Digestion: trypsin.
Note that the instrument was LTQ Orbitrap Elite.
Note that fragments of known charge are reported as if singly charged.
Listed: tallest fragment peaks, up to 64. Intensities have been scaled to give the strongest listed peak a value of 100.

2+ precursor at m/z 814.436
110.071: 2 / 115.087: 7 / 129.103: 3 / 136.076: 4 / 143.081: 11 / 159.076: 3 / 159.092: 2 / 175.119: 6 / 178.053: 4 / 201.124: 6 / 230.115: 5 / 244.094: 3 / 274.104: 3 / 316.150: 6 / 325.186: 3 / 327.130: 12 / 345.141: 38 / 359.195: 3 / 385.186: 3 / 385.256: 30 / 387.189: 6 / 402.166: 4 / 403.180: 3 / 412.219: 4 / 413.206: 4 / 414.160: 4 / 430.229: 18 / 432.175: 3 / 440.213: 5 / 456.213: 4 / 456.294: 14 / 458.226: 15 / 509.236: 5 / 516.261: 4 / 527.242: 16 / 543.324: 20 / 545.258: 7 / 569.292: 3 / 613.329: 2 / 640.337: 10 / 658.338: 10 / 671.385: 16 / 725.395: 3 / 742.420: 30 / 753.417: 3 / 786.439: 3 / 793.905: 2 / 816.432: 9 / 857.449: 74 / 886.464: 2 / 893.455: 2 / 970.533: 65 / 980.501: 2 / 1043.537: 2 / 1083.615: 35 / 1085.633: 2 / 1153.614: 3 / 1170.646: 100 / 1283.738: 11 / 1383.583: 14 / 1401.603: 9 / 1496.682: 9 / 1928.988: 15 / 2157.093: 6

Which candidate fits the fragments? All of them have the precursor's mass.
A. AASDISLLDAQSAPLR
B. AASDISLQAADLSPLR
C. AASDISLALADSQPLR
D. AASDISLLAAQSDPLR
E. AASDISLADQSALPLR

A (AASDISLLDAQSAPLR). Looking at matched b and y ions, we get 17 for A, 13 for B, 12 for C, 13 for D and 12 for E.

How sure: 99%
Fragment ions: y11 (1170.646); y8 (857.449); y9 (970.533); b4 (345.141); y10 (1083.615); y3 (385.256); y7 (742.420); y5 (543.324); a5 (430.229); y6 (671.385); b6-H2O (527.242); b5 (458.226); y4 (456.294); b4-H2O (327.130); y12 (1283.738); b2 (143.081); b7-H2O (640.337); b7 (658.338); a2 (115.087); b6 (545.258); internal SDI (316.150); internal IS (201.124); y1 (175.119); internal ASDI (387.189); b5-H2O (440.213); b3 (230.115); internal DAQS (402.166); internal ASD (274.104); internal AS (159.076); y7-NH3 (725.395); internal SDIS (403.180); b8-H2O (753.417); y11-NH3 (1153.614)